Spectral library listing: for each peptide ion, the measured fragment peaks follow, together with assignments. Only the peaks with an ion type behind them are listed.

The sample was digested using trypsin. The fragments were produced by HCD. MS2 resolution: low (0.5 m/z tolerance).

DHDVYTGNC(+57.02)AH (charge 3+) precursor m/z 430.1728
136.1	98	imm Y
156.0	61	y1
209.2	7	y2-H2O
225.1	10	a2
227.2	18	y2
253.1	57	b2
350.1	20	b3-H2O
368.1	100	b3
369.1	28	b3 isotope
439.2	12	a4
467.3	29	b4
468.2	9	b4 isotope
Est. probability: 99%